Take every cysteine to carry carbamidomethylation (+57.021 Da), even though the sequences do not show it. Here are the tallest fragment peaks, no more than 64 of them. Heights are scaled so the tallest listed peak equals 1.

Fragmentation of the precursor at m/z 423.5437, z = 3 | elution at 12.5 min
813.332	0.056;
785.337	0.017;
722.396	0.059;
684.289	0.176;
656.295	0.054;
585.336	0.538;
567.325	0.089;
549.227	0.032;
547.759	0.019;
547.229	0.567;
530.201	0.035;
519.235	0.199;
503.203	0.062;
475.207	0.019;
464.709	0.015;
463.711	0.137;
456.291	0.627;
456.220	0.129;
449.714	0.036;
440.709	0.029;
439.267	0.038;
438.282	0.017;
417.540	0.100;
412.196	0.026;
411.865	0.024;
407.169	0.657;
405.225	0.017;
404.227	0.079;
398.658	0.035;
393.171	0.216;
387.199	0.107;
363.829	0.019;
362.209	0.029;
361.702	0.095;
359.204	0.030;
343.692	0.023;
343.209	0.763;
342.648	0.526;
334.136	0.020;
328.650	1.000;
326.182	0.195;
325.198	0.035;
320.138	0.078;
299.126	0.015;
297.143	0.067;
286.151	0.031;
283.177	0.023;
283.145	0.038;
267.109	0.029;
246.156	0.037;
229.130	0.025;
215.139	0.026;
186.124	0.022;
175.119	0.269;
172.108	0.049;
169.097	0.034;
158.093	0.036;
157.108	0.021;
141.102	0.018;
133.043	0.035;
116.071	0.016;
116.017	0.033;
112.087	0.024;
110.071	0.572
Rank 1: RETCHELPAR (secure)
Mods: only the fixed ones
Calculated mass: 1267.6092 Da
Precursor error: +0.1 ppm
Matched intensity: 75%
Cleavages seen: 8 of 9
Precursor neutral mass: 1267.609 Da
Order taken from the database: R1-E2
Explained peaks: y3 at 343.209; b6++ at 407.169; y4 at 456.291; imm. H at 110.071; b4 at 547.229; y5 at 585.336; b5++ at 342.648; y1 at 175.119; a4 at 519.235; y3-NH3 at 326.182; b5 at 684.289; b7++ at 463.711; b3 at 387.199; parent-H2O+++ at 417.540; y6++ at 361.702; y5-H2O at 567.325; y6 at 722.396; b6 at 813.332; a5 at 656.295; y3++ at 172.108; y4-NH3 at 439.267; y2 at 246.156; y1-NH3 at 158.093; imm. C(cam) at 133.043; b6-NH3++ at 398.658; y3-H2O at 325.198; b4-NH3 at 530.201; PA internal at 169.097; b2 at 286.151; a3 at 359.204; HE internal at 267.109; y2-NH3 at 229.130; imm. R-NH3 at 112.087; y1-H2O at 157.108; b5-NH3++ at 334.136; b9++ at 547.759; PA-CO internal at 141.102; y4-H2O at 438.282; a6 at 785.337

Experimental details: Recorded for this sample: run type: standard. Precursors were fragmented using HCD. The sample consists of synthetic peptides.